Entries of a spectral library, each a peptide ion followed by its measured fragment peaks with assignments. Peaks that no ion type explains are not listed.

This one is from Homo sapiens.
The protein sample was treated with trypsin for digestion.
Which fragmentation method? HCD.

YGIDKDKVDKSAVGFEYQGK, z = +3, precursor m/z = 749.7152
129.102	0.960 y1-18;
130.086	0.105 y1-17;
136.076	1.000 immonium Y;
143.118	0.198 GI-28 internal;
147.113	0.208 y1;
171.113	0.105 GI internal;
177.102	0.077 GF-28 internal;
186.124	0.124 y2-18;
193.097	0.134 a2;
204.134	0.550 y2;
205.097	0.127 GF internal;
221.092	0.452 b2;
244.129	0.412 DK internal;
258.145	0.084 SAV internal;
292.128	0.124 YQ internal;
314.182	0.213 y3-18;
315.166	0.365 y3-17;
332.192	0.336 y3;
334.140	0.204 GFE internal;
449.203	0.218 b4;
487.251	0.099 DKDK internal;
495.256	0.498 y4;
497.204	0.132 GFEY internal;
581.807	0.168 b10^2;
606.291	0.079 y5-18;
607.314	0.270 y11^2;
624.298	0.209 y5;
625.326	0.095 b11^2;
651.838	0.078 b12-18^2;
660.843	0.222 b12^2;
674.316	0.101 b6-18;
692.322	0.154 b6;
710.379	0.156 b13^2;
744.044	0.097 p-17^3;
771.365	0.206 y6;
778.407	0.099 y14^2;
811.359	0.123 y7-17;
812.423	0.085 b15^2;
820.422	0.092 b7;
828.388	0.984 y7;
835.923	0.093 y15^2;
876.942	0.133 b16^2;
899.971	0.089 y16^2;
900.469	0.122 y16^2 13C;
919.488	0.178 b8;
927.456	0.426 y8;
998.493	0.355 y9;
1034.514	0.283 b9;
1042.541	0.086 y19^2;
1085.522	0.372 y10
Probability correct: 99%

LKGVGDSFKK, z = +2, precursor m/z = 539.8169
120.081	0.064 immonium F;
129.102	1.000 y1-18;
130.086	0.061 y1-17;
147.113	0.096 y1;
225.159	0.019 b2-17;
242.186	0.088 b2;
275.207	0.039 y2;
299.209	0.017 b3;
474.762	0.043 y9-17^2;
483.274	0.135 y9^2;
509.308	0.048 y4;
530.812	0.018 p-18^2;
681.355	0.090 y6;
780.428	0.030 y7;
837.446	0.443 y8;
932.524	0.017 b9
Probability correct: 99%

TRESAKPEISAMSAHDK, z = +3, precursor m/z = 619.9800
110.072	0.500 immonium H;
129.103	0.818 y1-18;
130.087	0.119 y1-17;
147.113	0.247 y1;
199.108	0.273 PE-28 internal;
227.103	0.638 PE internal;
241.131	0.079 b2-17;
253.094	0.141 HD internal;
262.140	0.295 y2;
340.187	0.161 PEI internal;
399.199	0.229 y3;
470.235	0.110 y4;
474.228	0.080 b4;
517.273	0.109 a5;
545.270	0.351 b5;
557.267	0.228 y5;
673.364	1.000 b6;
688.309	0.293 y6;
759.347	0.264 y7;
792.374	0.140 y15-17^2;
828.363	0.070 y8-18;
846.379	0.836 y8;
899.459	0.126 b8;
959.463	0.329 y9;
1088.500	0.125 y10;
1185.563	0.093 y11
Probability correct: 99%

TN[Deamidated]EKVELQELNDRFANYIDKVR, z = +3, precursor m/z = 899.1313
101.072	0.211 immonium Q;
102.056	0.097 immonium E;
120.081	1.000 immonium F;
136.076	0.425 immonium Y;
158.093	0.095 y1-17;
175.119	0.508 y1;
189.088	0.127 a2;
201.123	0.251 VE-28 internal;
217.082	0.333 b2;
228.134	0.089 LN internal;
229.118	0.132 VE internal;
240.134	0.480 EK-18 internal;
242.150	0.085 LQ internal;
258.146	0.120 EK internal;
346.127	0.132 b3;
357.213	0.095 EKV internal;
402.283	0.543 y3;
555.278	0.147 b5-18;
573.292	0.175 b5;
641.359	0.198 y10^2;
812.441	0.214 y13^2;
868.428	0.097 y14-17^2;
876.951	0.130 y14^2;
932.470	0.094 y15-17^2;
940.983	0.132 y15^2;
941.484	0.207 y15^2 13C;
997.535	0.347 y16^2;
1053.546	0.259 y17-17^2;
1062.047	0.473 y17^2;
1103.061	0.086 y18-17^2;
1111.586	0.409 y18^2
Probability correct: 99%